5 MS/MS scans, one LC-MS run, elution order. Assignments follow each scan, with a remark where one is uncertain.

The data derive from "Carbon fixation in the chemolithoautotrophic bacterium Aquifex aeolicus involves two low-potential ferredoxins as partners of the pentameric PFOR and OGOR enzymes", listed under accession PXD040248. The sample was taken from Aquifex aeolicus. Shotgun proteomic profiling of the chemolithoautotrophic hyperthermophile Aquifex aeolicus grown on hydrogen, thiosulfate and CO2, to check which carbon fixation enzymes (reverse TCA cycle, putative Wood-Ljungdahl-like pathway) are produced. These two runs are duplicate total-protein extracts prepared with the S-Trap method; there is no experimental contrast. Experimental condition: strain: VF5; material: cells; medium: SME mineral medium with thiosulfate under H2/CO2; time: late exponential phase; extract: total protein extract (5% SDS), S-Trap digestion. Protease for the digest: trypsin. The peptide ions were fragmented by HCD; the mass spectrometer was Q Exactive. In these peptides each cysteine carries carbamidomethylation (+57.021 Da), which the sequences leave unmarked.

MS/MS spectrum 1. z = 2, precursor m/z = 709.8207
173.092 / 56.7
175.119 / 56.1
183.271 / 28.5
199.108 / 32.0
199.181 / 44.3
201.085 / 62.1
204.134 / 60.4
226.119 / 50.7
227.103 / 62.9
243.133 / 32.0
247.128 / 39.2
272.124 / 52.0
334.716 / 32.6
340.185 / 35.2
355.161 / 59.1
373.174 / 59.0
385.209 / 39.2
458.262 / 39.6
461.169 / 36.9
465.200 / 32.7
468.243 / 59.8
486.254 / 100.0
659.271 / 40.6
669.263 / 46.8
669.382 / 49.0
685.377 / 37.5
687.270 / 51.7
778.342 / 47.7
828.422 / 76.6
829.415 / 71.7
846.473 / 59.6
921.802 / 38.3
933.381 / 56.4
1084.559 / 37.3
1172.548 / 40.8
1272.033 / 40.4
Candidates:
#1 (fo)-KDITPTDM(ox)PELD (low, 40%)
Fragment annotation:
y_2	247.128
b_2	272.124
internal-PEL	340.185
b_3	385.209
a_4	458.262
internal-PTDM(ox)	461.169
b_8-NH3++	465.200
b_4-H2O	468.243
b_4	486.254
y_8	933.381

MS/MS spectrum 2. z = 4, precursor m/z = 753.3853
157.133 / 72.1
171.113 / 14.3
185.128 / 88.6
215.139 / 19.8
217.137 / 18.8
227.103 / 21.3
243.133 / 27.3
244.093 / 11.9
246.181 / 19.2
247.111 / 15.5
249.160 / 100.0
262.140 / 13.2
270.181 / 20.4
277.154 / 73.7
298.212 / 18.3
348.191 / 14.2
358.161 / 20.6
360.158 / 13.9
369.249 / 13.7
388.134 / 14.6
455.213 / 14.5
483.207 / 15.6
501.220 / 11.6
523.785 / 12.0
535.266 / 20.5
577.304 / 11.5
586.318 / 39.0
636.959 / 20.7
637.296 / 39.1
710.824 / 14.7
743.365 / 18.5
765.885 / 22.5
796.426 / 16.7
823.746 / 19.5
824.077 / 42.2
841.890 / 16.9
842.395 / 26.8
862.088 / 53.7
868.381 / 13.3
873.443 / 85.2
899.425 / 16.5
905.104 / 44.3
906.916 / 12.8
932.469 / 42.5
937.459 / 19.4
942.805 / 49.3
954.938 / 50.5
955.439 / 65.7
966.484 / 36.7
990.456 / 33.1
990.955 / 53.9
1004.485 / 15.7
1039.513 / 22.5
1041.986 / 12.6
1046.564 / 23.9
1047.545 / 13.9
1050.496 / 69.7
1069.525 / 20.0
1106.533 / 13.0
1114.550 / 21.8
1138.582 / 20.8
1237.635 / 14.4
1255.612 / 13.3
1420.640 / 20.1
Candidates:
#1 LALEDAGIKPEEVDYINAHGTSTPLNDK (fairly high, 90%)
Modified residues: none
Matched intensity: 42%
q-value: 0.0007
Protein: 3-oxoacyl-[acyl-carrier-protein] synthase 2 (fabF, O67612)
Location: 287-314
Fragment annotation:
a_2	157.133
b_2	185.128
internal-DAG	244.093
y_2	262.140
b_3	298.212
internal-LED	358.161
internal-PEEV	455.213
y_10++	535.266
y_5	586.318
y_20+++	743.365
y_14++	765.885
y_23+++	823.746
y_23+++ isotope	824.077
y_24+++	862.088
y_25+++	905.104
y_9	932.469
y_17++	937.459
y_26+++	942.805
y_27+++	966.484
y_19-NH3++	1041.986
y_19++	1050.496
y_10	1069.525
y_20++	1114.550

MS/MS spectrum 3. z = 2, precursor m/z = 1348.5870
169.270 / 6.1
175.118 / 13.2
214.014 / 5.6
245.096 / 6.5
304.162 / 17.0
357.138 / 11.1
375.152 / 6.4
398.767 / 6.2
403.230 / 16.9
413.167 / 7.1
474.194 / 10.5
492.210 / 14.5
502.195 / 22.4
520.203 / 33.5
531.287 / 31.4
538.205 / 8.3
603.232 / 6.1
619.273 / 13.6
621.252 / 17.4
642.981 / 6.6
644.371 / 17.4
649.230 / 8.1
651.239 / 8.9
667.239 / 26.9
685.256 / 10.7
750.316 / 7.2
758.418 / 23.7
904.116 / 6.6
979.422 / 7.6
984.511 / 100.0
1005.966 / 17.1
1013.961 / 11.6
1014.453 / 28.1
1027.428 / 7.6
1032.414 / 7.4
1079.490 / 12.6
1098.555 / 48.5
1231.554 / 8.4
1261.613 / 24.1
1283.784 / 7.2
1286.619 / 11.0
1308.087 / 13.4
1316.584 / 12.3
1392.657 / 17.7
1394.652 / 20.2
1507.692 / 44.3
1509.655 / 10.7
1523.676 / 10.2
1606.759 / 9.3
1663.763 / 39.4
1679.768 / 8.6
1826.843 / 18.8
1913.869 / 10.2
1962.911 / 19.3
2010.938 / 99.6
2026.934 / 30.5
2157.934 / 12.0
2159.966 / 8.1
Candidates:
#1 ESGTYM(ox)PSYGVDMYNPENIQVER via the M+1 peak (high, 99%)
Modified residues: oxidation on M6
Matched intensity: 69%
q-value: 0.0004
Protein: Uncharacterized protein aq_250 (aq_250, O66611)
Location: 117-139
Fragment annotation:
y_1	175.118
internal-M(ox)P	245.096
y_2	304.162
b_4-H2O	357.138
b_4	375.152
y_3	403.230
b_5-H2O	520.203
y_4	531.287
b_5	538.205
internal-PSYGVD	619.273
b_6-CH4SO	621.252
y_5	644.371
b_6-H2O	667.239
b_6	685.256
y_6	758.418
y_8	984.511
y_17++	1005.966
b_9	1032.414
y_18++	1079.490
y_9	1098.555
y_21-NH3++	1231.554
y_10	1261.613
y_11	1392.657
y_12	1507.692
y_13	1606.759
y_14	1663.763
y_15	1826.843
y_16	1913.869
y_17	2010.938
y_18	2157.934

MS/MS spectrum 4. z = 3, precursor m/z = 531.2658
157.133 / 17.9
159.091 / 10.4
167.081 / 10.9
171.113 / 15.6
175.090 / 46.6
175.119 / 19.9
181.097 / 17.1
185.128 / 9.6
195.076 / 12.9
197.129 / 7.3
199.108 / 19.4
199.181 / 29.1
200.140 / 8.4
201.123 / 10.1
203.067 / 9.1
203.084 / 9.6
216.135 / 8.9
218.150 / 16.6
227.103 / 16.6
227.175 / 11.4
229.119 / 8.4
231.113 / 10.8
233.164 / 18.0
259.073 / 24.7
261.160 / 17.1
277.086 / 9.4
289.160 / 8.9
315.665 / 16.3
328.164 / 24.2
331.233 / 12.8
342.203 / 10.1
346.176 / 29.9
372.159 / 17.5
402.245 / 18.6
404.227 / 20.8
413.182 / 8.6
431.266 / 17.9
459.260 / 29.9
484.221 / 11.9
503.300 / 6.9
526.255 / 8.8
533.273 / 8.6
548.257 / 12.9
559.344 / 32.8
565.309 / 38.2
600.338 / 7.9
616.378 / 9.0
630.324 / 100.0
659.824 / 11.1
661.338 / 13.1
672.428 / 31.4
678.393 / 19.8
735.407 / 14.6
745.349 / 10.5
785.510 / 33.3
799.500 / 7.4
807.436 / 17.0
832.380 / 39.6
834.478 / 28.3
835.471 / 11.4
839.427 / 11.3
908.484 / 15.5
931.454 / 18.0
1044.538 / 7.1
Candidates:
#1 AMPTFIVSDPEWAK (high, 99%)
Modified residues: none
Matched intensity: 40%
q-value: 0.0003
Protein: Myo-inositol-1-phosphate synthase GAPDH-like domain-containing protein (aq_1763, O67641)
Location: 164-177
Fragment annotation:
imm. W	159.091
a_2	175.090
y_2-H2O	200.140
y_2-NH3	201.123
b_2	203.084
y_2	218.150
y_5++	315.665
internal-PTF-H2O	328.164
internal-PTF	346.176
y_3	404.227
internal-PEW	413.182
internal-PTFI	459.260
internal-PEWA	484.221
y_4	533.273
b_5	548.257
y_5	630.324
b_6	661.338
y_6	745.349
y_7	832.380
y_8	931.454
y_9	1044.538

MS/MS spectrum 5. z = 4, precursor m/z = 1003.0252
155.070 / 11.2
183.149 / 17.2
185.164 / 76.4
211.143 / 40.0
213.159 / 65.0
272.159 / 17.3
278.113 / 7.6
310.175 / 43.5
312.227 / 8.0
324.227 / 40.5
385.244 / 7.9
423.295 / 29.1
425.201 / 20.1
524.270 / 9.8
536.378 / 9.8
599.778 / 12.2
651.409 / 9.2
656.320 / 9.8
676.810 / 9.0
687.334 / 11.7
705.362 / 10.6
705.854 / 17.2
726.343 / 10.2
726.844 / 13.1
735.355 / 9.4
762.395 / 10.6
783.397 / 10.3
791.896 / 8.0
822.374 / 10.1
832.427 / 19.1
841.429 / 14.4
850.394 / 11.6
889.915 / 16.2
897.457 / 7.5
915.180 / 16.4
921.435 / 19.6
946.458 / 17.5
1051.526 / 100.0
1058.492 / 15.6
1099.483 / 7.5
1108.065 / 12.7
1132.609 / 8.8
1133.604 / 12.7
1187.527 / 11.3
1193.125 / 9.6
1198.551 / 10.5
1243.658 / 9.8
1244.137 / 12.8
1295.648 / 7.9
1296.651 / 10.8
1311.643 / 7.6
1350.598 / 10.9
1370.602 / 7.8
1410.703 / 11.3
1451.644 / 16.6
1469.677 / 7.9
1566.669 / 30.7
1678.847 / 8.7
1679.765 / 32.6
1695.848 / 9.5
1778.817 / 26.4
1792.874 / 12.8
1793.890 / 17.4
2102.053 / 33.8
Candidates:
#1 LVVN(deam)GLDAHNVYNLTGLIPLIVIDTYEHAYYVDYK (medium, 75%)
#2 LVVNGLDAHN(deam)VYNLTGLIPLIVIDTYEHAYYVDYK (very low, 15%)
Protein: Superoxide dismutase [Fe] (sodB, O67470)
Location: 141-175
Fragment annotation, taking the likeliest candidate:
internal-IP-CO	183.149
a_2	185.164
internal-IP	211.143
b_2	213.159
internal-LTG	272.159
internal-YN	278.113
y_2	310.175
b_3	312.227
internal-LIP	324.227
internal-LTGL	385.244
internal-PLIV	423.295
y_3	425.201
y_4	524.270
internal-PLIVI	536.378
internal-PLIVID	651.409
y_5	687.334
b_13++	705.854
b_14++	762.395
b_16-H2O++	832.427
b_16++	841.429
y_6	850.394
y_14++	889.915
y_7	921.435
y_15++	946.458
y_17++	1051.526
y_8	1058.492
y_18++	1108.065
b_11	1133.604
y_9	1187.527
y_20++	1193.125
y_21++	1243.658
b_12	1296.651
y_10	1350.598
b_13	1410.703
y_11	1451.644
y_12	1566.669
y_13	1679.765
y_14	1778.817
y_17	2102.053